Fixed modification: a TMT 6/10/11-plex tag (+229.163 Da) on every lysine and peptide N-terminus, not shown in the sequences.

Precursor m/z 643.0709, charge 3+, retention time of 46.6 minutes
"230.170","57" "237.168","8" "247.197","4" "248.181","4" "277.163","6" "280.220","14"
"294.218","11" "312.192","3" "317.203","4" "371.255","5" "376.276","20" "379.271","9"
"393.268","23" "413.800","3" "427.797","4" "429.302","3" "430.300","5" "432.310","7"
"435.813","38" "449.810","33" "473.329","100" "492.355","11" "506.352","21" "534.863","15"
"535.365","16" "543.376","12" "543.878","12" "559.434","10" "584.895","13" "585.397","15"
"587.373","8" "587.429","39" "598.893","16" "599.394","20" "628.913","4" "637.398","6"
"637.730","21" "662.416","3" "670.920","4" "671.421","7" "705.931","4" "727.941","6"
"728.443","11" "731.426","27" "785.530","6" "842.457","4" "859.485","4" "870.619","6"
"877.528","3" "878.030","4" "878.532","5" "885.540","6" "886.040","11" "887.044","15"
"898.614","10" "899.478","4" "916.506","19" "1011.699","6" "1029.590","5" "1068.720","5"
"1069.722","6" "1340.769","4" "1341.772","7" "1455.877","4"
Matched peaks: 376.28 y1 +K | 473.33 y2 +P | 237.17 y2^2 | 587.37 y3 +N | 731.43 y5 +SG | 859.49 y6 +Q | 916.51 y7 +G | 1029.59 y8 +L | 1340.77 y11 +PTL | 587.43 b1 +K | 294.22 b1^2 | 785.53 b3 +PT | 393.27 b3^2 | 898.61 b4 +L | 449.81 b4^2 | 1011.70 b5 +L | 506.35 b5^2 | 1068.72 b6 +G | 534.86 b6^2 | 598.89 b7^2 +Q | 670.92 b9^2 +SG | 727.94 b10^2 +N | 842.46 y6-NH3 | 899.48 y7-NH3 | 559.43 a1 | 870.62 a4 | 637.40 parent-NH3^3 | 312.19 PTL internal | 230.17 whole tag | 535.37 b6^2+i | 599.39 b7^2+i | 671.42 b9^2+i | 1069.72 b6+i
Peptide call: KPTLLGQSGNPK
Probability: 0.99
Modified residues: only the fixed ones; Monoisotopic mass: 1926.1871 Da; Precursor mass error: +2.0 ppm; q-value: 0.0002; Protein: Lethal (1) G0289, isoform D (l(1)G0289, A0ACD4DAV1); Residues: 155-166; Protein's organism: Drosophila melanogaster

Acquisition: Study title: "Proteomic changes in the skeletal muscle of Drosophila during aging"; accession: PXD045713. Sample from Drosophila melanogaster. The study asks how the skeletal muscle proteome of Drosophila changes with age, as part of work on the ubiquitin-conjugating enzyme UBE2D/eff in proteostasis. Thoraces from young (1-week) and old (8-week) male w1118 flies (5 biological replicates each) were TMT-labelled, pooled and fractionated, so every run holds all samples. Sample conditions: run type: fraction series; strain: w1118; material: thorax (skeletal muscle), male; mixed conditions: age 1 week and 8 weeks; fraction: 15. The digestion used trypsin. Note that the data were acquired on Orbitrap Fusion with HCD fragmentation.